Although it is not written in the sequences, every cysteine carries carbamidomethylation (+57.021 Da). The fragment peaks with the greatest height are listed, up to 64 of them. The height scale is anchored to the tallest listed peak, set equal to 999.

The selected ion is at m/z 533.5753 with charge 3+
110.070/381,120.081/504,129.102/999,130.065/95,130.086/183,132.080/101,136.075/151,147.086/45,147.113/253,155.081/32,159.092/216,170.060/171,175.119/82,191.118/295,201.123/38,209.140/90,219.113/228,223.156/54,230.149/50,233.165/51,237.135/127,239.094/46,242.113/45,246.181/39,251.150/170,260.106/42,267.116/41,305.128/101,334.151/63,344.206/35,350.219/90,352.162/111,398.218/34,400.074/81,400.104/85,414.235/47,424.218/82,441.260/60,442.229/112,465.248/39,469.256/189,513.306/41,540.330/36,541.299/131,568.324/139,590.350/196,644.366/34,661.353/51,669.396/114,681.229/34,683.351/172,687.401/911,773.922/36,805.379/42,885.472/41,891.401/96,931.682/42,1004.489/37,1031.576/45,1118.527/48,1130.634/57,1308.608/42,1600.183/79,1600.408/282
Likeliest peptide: WYMNLDDEEKQK (confidence 90%)
Mods: none
Explained intensity: 24%
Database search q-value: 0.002
Protein: AP complex subunit sigma (G4VTG6)
Protein's organism: Schistosoma mansoni
Observed mass: 1597.704 Da
Order not shown by the fragments: W1-M3, E8-Q11
Marked peaks:
y1-H2O 129.10
y1 147.11
Imm-W 159.09
y1-NH3 130.09
Imm-Y 136.08
y7 891.40
y5 661.35
y9 1118.53
y8 1004.49
Looks chimeric with: AFLHVDTKPGSSLVK (3+), giving b2 219.11, y2 246.18, b4 469.26, b5 568.32, y6 590.35, b6 683.35, y7 687.40, y10 1031.58, y11 1130.63

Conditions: Taxon: Schistosoma mansoni. Peptides were generated by digestion with trypsin. Tandem mass spectra were obtained on Q Exactive HF.